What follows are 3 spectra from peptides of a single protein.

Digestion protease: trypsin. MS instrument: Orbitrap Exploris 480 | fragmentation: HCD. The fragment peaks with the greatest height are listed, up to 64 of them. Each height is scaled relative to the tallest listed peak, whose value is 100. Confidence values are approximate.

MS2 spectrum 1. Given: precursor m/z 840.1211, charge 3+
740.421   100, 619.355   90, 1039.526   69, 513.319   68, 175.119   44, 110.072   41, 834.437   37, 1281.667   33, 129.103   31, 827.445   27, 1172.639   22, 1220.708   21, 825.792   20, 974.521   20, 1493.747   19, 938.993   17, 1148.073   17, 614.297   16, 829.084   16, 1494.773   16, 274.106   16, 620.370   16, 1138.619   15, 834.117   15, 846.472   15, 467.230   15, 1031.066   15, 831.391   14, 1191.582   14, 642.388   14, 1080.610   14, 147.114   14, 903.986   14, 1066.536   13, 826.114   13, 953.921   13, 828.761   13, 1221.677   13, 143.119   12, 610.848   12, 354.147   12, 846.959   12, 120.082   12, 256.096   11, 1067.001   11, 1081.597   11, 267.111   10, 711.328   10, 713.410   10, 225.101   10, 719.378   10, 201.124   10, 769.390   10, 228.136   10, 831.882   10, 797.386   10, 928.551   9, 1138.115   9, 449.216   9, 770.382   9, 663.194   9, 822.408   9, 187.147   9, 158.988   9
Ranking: {"SRDVIAANPDIEPDNIRPGTVLR": 0.99}
Peak identities:
175.119  y(1)+
201.124  int. TV
228.136  int. NI
513.319  y(9)++
610.848  y(11)-NH3++
619.355  y(11)++
642.388  y(6)+
713.410  b(7)+
740.421  y(13)++
827.445  b(8)+
834.117  prec-H2O+++
834.437  prec-NH3+++
846.472  y(15)++
938.993  b(17)++
974.521  y(18)++
1031.066  y(19)++
1039.526  b(10)+
1066.536  b(20)++
1080.610  y(20)++
1138.115  y(21)++
1138.619  y(21)++ iso1
1172.639  b(22)++
1220.708  y(11)-NH3+
1281.667  b(12)+
1493.747  b(14)+

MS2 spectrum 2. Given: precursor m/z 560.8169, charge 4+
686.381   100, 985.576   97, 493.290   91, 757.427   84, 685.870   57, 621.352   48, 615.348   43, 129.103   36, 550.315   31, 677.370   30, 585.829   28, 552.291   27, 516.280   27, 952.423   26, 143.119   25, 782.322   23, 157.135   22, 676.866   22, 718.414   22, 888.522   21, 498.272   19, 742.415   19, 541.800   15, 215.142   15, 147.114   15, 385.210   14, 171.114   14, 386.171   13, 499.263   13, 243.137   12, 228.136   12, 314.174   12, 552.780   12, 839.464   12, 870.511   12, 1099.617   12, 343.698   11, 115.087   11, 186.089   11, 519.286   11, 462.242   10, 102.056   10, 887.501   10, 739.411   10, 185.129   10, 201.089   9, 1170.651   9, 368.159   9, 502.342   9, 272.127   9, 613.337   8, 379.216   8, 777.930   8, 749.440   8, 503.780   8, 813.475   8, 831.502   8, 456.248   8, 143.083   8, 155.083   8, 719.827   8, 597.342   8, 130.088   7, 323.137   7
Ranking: {"KQGTTVAAIEAANPGLTDKNLK": 0.99}
Peak identities:
102.056  immonium E
115.087  int. AA-CO
129.103  y(1)-H2O+
130.088  y(1)-NH3+
143.083  int. AA
143.119  int. VA-CO
147.114  y(1)+
155.083  int. PG
157.135  int. AI-CO
171.114  int. VA
185.129  int. AI
186.089  int. QG
201.089  int. EA
215.142  int. LT
228.136  int. NL
243.137  int. IE
272.127  int. EAA
314.174  int. AIE
343.698  b(7)++
379.216  b(8)++
385.210  int. AAIE
386.171  int. EAAN
493.290  y(9)++
498.272  b(5)-H2O+
499.263  b(5)-NH3+
502.342  y(4)+
516.280  b(5)+
541.800  y(10)-NH3++
550.315  y(10)++
585.829  y(11)++
597.342  b(6)-H2O+
615.348  b(6)+
621.352  y(12)++
676.866  b(14)++
677.370  b(14)++ iso1
685.870  y(13)++
686.381  b(7)+
718.414  y(6)+
739.411  b(8)-H2O+
742.415  y(14)++
757.427  b(8)+
777.930  y(15)++
813.475  y(7)-H2O+
831.502  y(7)+
870.511  b(9)+
888.522  y(8)+
985.576  y(9)+
1099.617  y(10)+
1170.651  y(11)+

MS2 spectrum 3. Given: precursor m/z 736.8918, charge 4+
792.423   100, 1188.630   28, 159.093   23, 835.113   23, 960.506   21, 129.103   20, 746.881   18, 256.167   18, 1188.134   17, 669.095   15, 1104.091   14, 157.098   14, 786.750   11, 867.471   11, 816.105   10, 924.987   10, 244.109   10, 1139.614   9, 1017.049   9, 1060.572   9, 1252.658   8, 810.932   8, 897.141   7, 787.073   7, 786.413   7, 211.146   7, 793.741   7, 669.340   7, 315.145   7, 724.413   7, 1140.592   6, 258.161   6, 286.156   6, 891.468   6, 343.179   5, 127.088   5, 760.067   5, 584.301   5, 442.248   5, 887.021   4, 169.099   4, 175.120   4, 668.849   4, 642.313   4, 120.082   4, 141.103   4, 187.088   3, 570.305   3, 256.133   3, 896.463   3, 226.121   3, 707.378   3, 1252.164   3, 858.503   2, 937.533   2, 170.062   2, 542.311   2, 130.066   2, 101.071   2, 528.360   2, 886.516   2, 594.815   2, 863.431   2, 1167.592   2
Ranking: {"GVVWGAPASSLADLKPIDRDGDIIHGER": 0.99}
Peak identities:
129.103  a(2)+
141.103  int. AP-CO
157.098  b(2)+
159.093  immonium W
169.099  int. AP
175.120  y(1)+
211.146  int. PI
226.121  int. GAP
244.109  int. WG
256.133  int. PAS
256.167  b(3)+
286.156  y(2)-H2O+
315.145  int. WGA
343.179  y(3)-H2O+
442.248  b(4)+
542.311  a(6)+
570.305  b(6)+
584.301  y(10)++
707.378  y(19)+++
724.413  y(6)+
746.881  y(13)++
760.067  y(21)+++
792.423  y(22)+++
810.932  y(14)++
816.105  y(23)+++
835.113  y(24)+++
867.471  y(15)++
896.463  y(8)+
897.141  y(25)+++
924.987  y(16)++
960.506  y(17)++
1017.049  y(18)++
1060.572  y(19)++
1104.091  y(20)++
1139.614  y(21)++
1167.592  y(10)+
1188.134  y(22)++
1188.630  y(22)++ iso1
1252.164  y(24)++

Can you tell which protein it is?
Peptidoglycan-binding protein LysM (C3Y92_13745, A0A4P6HM01, Solidesulfovibrio carbinolicus).

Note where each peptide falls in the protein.
GVVWGAPASSLADLKPIDRDGDIIHGER (38-65), KQGTTVAAIEAANPGLTDKNLK (208-229), SRDVIAANPDIEPDNIRPGTVLR (279-301).

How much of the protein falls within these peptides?
22% coverage, from 73 of 326 residues.